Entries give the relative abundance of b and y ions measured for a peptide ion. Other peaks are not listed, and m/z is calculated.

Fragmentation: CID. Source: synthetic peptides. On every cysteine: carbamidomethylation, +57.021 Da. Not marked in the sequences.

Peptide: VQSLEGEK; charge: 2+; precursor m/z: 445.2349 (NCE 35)
147.113	0.02 (y1)
228.134	0.32 (b2)
315.166	0.04 (b3)
333.177	0.05 (y3)
395.701	0.10 (y7++)
428.250	0.04 (b4)
462.219	0.03 (y4)
557.293	0.01 (b5)
575.304	0.06 (y5)
662.336	1.00 (y6)
790.394	0.05 (y7)

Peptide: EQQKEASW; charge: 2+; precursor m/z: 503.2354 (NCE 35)
205.097	0.83 (y1)
257.635	0.07 (b4++)
258.108	0.05 (b2)
292.129	1.00 (y2)
363.166	0.10 (y3)
374.685	0.10 (y6++)
386.167	0.03 (b3)
401.190	0.04 (b7++)
438.714	0.02 (y7++)
492.209	0.18 (y4)
620.304	0.37 (y5)
643.305	0.01 (b5)
714.342	0.09 (b6)
748.362	0.24 (y6)
801.374	0.19 (b7)
876.421	0.01 (y7)

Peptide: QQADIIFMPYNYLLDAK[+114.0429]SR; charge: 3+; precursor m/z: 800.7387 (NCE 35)
257.124	0.01 (b2)
262.151	0.06 (y2)
288.167	0.02 (y4++)
402.222	0.02 (y6++)
458.764	0.03 (y7++)
504.289	0.13 (y3)
540.296	0.13 (y8++)
556.273	0.04 (b5)
575.326	0.29 (y4)
597.317	0.04 (y9++)
669.357	0.10 (b6)
678.849	0.02 (y10++)
690.353	0.38 (y5)
727.375	0.68 (y11++)
792.896	0.23 (y12++)
803.437	0.07 (y6)
816.425	0.12 (b7)
866.430	0.64 (y13++)
916.521	0.23 (y7)
922.972	1.00 (y14++)
947.466	0.13 (b8)
979.514	0.16 (y15++)
1037.027	0.04 (y16++)
1044.518	0.02 (b9)
1070.033	0.02 (b17++)
1072.546	0.06 (y17++)
1079.584	0.09 (y8)
1193.627	0.07 (y9)
1356.691	0.01 (y10)
1453.743	0.10 (y11)

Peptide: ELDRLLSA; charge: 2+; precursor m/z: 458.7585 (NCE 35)
177.087	1.00 (y2)
243.134	0.05 (b2)
290.171	0.09 (y3)
358.161	0.04 (b3)
370.719	0.05 (b6++)
394.237	0.09 (y7++)
403.255	0.02 (y4)
414.235	0.64 (b7++)
559.356	0.04 (y5)
627.346	0.04 (b5)
674.383	0.14 (y6)
740.430	0.55 (b6)
827.462	0.05 (b7)

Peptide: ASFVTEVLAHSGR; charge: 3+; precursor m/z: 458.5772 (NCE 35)
159.076	0.05 (b2)
264.138	0.01 (y5++)
306.145	0.03 (b3)
320.680	0.02 (y6++)
370.214	0.04 (y7++)
405.213	0.09 (b4)
434.735	0.11 (y8++)
485.259	0.57 (y9++)
506.261	0.01 (b5)
534.793	0.31 (y10++)
571.796	0.01 (b11++)
608.328	1.00 (y11++)
635.304	0.01 (b6)
651.844	0.12 (y12++)

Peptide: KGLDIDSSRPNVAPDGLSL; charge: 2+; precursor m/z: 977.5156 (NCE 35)
299.208	0.01 (b3)
414.235	0.10 (b4)
527.319	0.04 (b5)
601.319	0.28 (y6)
613.330	0.01 (y12++)
641.841	0.03 (b12++)
642.346	0.20 (b6)
672.356	0.11 (y7)
677.360	0.09 (b13++)
725.886	0.03 (b14++)
729.378	0.02 (b7)
783.400	1.00 (b15++)
811.910	0.05 (b16++)
816.410	0.03 (b8)
828.415	0.02 (y16++)
868.452	0.26 (b17++)
885.468	0.01 (y9)
911.968	0.24 (b18++)
913.468	0.05 (y18++)
982.520	0.02 (y10)
1138.621	0.04 (y11)
1183.607	0.03 (b11)
1225.654	0.13 (y12)
1282.675	0.17 (b12)
1312.686	0.33 (y13)
1353.712	0.51 (b13)
1427.713	0.13 (y14)
1540.797	0.16 (y15)
1565.792	0.01 (b15)
1655.823	0.03 (y16)
1825.929	0.04 (y18)

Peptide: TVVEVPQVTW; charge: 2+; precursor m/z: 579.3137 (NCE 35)
201.123	0.04 (b2)
205.097	0.17 (y1)
300.192	0.03 (b3)
306.145	0.14 (y2)
405.213	0.04 (y3)
429.234	0.11 (b4)
528.303	0.69 (b5)
533.272	0.03 (y4)
630.325	1.00 (y5)
729.393	0.05 (y6)
753.414	0.04 (b7)
852.483	0.17 (b8)
858.436	0.06 (y7)
953.530	0.16 (b9)
957.504	0.02 (y8)

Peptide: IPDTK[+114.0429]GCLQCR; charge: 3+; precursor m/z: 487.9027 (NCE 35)
175.119	0.01 (y1)
211.144	0.05 (b2)
232.108	0.01 (y3++)
288.650	0.04 (y4++)
326.171	0.02 (b3)
335.150	0.13 (y2)
363.693	0.02 (b6++)
368.665	0.04 (y5++)
397.176	0.02 (y6++)
427.219	0.04 (b4)
443.708	0.12 (b7++)
463.208	0.27 (y3)
500.250	0.06 (b8++)
518.245	0.05 (y7++)
564.279	0.04 (b9++)
568.769	0.08 (y8++)
576.292	0.15 (y4)
626.282	0.36 (y9++)
644.295	0.04 (b10++)
669.357	0.05 (b5)
674.808	1.00 (y10++)
726.378	0.02 (b6)
736.323	0.02 (y5)
793.344	0.05 (y6)
886.409	0.04 (b7)

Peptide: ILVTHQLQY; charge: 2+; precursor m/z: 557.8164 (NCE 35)
182.081	0.08 (y1)
227.175	0.13 (b2)
310.140	0.10 (y2)
326.244	0.02 (b3)
403.250	0.05 (b7++)
423.224	0.02 (y3)
427.292	0.01 (b4)
444.732	0.09 (y7++)
467.279	1.00 (b8++)
564.350	0.02 (b5)
688.341	0.03 (y5)
692.409	0.04 (b6)
789.389	0.08 (y6)
805.493	0.32 (b7)
888.457	0.24 (y7)
933.552	0.31 (b8)
1001.541	0.01 (y8)

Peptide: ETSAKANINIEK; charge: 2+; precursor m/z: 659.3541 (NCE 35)
231.098	0.01 (b2)
276.155	0.15 (y2)
318.130	0.02 (b3)
389.239	0.10 (y3)
465.238	0.15 (b9++)
500.793	0.15 (y9++)
503.282	0.22 (y4)
517.262	0.04 (b5)
521.780	0.02 (b10++)
544.309	0.39 (y10++)
586.301	0.10 (b11++)
588.299	0.11 (b6)
594.833	0.50 (y11++)
616.366	0.13 (y5)
702.342	0.03 (b7)
730.409	0.34 (y6)
801.446	1.00 (y7)
815.426	0.08 (b8)
929.541	0.42 (y8)
1000.579	0.12 (y9)
1042.553	0.15 (b10)
1087.611	0.11 (y10)
1171.595	0.18 (b11)
1188.658	0.02 (y11)

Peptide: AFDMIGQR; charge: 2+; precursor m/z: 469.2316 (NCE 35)
175.119	0.07 (y1)
219.113	0.25 (b2)
303.178	0.08 (y2)
334.140	0.35 (b3)
360.199	0.95 (y3)
433.713	0.08 (y7++)
473.283	0.12 (y4)
578.264	0.48 (b5)
604.324	0.27 (y5)
635.286	0.05 (b6)
719.350	1.00 (y6)
763.344	0.06 (b7)

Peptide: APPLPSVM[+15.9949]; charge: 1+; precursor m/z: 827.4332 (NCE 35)
265.122	0.05 (y2)
266.150	0.05 (b3)
379.234	0.09 (b4)
449.206	1.00 (y4)
476.287	0.10 (b5)
562.291	0.02 (y5)
563.319	0.04 (b6)
659.343	0.95 (y6)
662.387	0.33 (b7)

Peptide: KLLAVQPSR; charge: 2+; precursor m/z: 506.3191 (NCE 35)
175.119	0.02 (y1)
242.186	0.09 (b2)
327.221	0.02 (b6++)
355.270	0.09 (b3)
359.204	0.22 (y3)
385.730	0.01 (y7++)
426.307	0.15 (b4)
442.272	0.03 (y8++)
487.262	0.31 (y4)
525.376	0.15 (b5)
586.331	0.40 (y5)
653.434	0.10 (b6)
657.368	0.58 (y6)
770.452	1.00 (y7)
837.519	0.03 (b8)
883.536	0.62 (y8)

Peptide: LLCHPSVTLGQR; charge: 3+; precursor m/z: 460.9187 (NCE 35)
227.175	0.08 (b2)
237.145	0.02 (y4++)
287.669	0.03 (y5++)
354.679	0.02 (b6++)
360.199	0.19 (y3)
404.213	0.02 (b7++)
429.246	0.13 (y8++)
473.283	0.07 (y4)
497.775	0.04 (y9++)
511.279	0.04 (b9++)
524.265	0.04 (b4)
574.331	0.07 (y5)
577.790	1.00 (y10++)
634.332	0.09 (y11++)
673.399	0.02 (y6)
807.418	0.03 (b7)
857.484	0.03 (y8)
908.466	0.02 (b8)